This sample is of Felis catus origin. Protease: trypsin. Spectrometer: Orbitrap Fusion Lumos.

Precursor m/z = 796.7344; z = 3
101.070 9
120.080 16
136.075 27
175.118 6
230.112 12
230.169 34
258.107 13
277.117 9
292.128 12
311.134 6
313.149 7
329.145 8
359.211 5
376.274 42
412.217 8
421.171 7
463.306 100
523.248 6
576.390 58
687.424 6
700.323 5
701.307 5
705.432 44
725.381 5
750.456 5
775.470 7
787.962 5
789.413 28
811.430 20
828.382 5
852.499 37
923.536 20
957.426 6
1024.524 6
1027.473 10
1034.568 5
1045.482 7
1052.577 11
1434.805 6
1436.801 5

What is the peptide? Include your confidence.
QTTVSNSQQAYQEAFEISK[TMT6plex]
Match confidence: 99%

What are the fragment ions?
101.070 a(1), 120.080 F immonium, 136.075 Y immonium, 230.112 b(2), 230.169 intact tag, 258.107 int. QE, 277.117 int. FE, 292.128 int. YQ, 311.134 int. QEA-H2O, 313.149 b(3)-H2O, 329.145 int. QEA, 376.274 y(1), 412.217 b(4)-H2O, 421.171 int. YQE, 463.306 y(2), 576.390 y(3), 687.424 y(4)-H2O, 700.323 b(7)-H2O, 701.307 b(7)-NH3, 705.432 y(4), 828.382 b(8)-H2O, 852.499 y(5), 923.536 y(6), 957.426 b(9)-NH3, 1027.473 b(10)-H2O, 1034.568 y(7)-H2O, 1045.482 b(10), 1052.577 y(7)

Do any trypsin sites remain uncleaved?
No missed sites.